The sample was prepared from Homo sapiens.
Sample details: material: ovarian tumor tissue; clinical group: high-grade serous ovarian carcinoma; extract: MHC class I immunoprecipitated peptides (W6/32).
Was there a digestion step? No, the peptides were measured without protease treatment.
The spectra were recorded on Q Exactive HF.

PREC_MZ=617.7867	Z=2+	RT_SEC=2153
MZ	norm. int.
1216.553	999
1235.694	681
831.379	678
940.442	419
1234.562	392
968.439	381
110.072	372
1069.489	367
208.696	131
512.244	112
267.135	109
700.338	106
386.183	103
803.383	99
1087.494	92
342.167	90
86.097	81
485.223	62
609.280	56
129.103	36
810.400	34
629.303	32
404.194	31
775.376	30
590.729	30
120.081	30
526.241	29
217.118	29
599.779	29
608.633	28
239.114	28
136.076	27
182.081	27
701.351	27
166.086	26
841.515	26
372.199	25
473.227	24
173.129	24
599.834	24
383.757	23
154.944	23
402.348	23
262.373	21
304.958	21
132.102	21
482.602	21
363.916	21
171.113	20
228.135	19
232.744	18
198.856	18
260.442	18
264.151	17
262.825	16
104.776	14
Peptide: SQRQEAMHTF
Confidence: near certain, 99%
Modifications: none
Cleavages seen: 6 of 9
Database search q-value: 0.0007
Protein's organism: Homo sapiens
Neutral mass: 1233.559 Da
Stretches of unproven order: S1-R3, Q4-E5
Fragment assignments:
831.379 b7
940.442 a8
1234.562 parent
968.439 b8
110.072 imm(H)
1069.489 b9
267.135 y2
700.338 b6
386.183 y3-H2O
803.383 a7
629.303 b5
404.194 y3
120.081 imm(F)
526.241 b9-H2O++
166.086 y1
372.199 b3